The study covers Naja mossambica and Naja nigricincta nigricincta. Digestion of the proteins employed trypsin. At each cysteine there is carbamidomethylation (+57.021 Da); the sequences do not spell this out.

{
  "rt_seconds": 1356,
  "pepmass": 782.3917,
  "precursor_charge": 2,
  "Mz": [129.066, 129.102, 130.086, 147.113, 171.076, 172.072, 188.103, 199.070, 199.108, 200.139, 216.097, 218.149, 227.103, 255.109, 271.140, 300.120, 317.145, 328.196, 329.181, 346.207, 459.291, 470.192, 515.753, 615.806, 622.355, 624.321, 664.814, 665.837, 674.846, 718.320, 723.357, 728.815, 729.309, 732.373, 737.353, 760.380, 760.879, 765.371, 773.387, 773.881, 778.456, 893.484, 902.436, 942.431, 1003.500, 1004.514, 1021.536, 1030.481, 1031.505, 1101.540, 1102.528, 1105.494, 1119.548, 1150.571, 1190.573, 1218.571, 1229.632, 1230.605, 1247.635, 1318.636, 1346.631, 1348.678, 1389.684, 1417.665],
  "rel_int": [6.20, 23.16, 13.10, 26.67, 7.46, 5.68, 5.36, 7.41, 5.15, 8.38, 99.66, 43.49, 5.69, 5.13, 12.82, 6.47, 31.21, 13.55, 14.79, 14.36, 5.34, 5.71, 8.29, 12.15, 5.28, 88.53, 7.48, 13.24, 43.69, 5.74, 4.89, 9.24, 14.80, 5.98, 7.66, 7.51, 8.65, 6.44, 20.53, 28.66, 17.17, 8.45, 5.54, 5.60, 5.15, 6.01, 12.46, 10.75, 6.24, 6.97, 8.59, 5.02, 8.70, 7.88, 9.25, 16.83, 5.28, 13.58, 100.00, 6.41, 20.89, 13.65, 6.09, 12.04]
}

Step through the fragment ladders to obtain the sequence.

The precursor's neutral mass is 1562.769 Da, given m/z 782.3917 and charge 2+.

y-ion ladder, read starting at the C-terminus, from H2O plus a proton (19.018):
y1 147.113: +128.095 = K
y2 218.149: +71.036 = A
y3 346.207: +128.058 = Q
y4 459.291: +113.084 = L/I
y5 622.355: +163.064 = Y
y6 778.456: +156.101 = R
y7 893.484: +115.028 = D
y8 1021.536: +128.052 = Q
y10 1247.635: +226.099 = a gap, perhaps E + P
y11 1348.678: +101.043 = T
End of the y ladder to MH+: 215.10 = a gap, perhaps N + T, or Q + S

b series, N-terminal residue first, counted from a proton (1.007):
b2 216.097: +215.090 = a gap, perhaps N + T, or Q + S
b3 317.145: +101.048 = T
b? 942.431: +625.286 = a stretch that the mass alone does not identify
b? 1105.494: +163.063 = Y
b? 1218.571: +113.077 = L/I
b? 1346.631: +128.060 = Q
b? 1417.665: +71.034 = A
Subtract the last b ion from the whole peptide (MH+, less water): 128.10 = K

From these steps alone: [215.090 Da]T[226.099 Da]QDRYLQAK. Each L may be isoleucine.

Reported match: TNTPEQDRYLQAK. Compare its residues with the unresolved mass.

- TN: calculated 215.091, observed 215.090
- PE: calculated 226.095, observed 226.099
Total: 1562.769 Da calculated, 1562.769 Da from the precursor.

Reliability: 99%
Ion assignments: 129.102 = y_1-H2O; 130.086 = y_1-NH3; 147.113 = y_1; 188.103 = a_2; 199.070 = b_2-NH3; 199.108 = int TP; 200.139 = y_2-H2O; 216.097 = b_2; 218.149 = y_2; 227.103 = int PE; 300.120 = b_3-NH3; 317.145 = b_3; 328.196 = y_3-H2O; 329.181 = y_3-NH3; 346.207 = y_3; 459.291 = y_4; 615.806 = y_10-NH3++; 622.355 = y_5; 624.321 = y_10++; 664.814 = b_11-H2O++; 665.837 = y_11-H2O++; 674.846 = y_11++; 723.357 = y_12-NH3++; 773.387 = precursor-H2O++; 773.881 = precursor-NH3++; 778.456 = y_6; 893.484 = y_7; 942.431 = b_8; 1004.514 = y_8-NH3; 1021.536 = y_8; 1105.494 = b_9; 1190.573 = a_10; 1218.571 = b_10; 1229.632 = y_10-H2O; 1230.605 = y_10-NH3; 1247.635 = y_10; 1318.636 = a_11; 1346.631 = b_11; 1348.678 = y_11; 1417.665 = b_12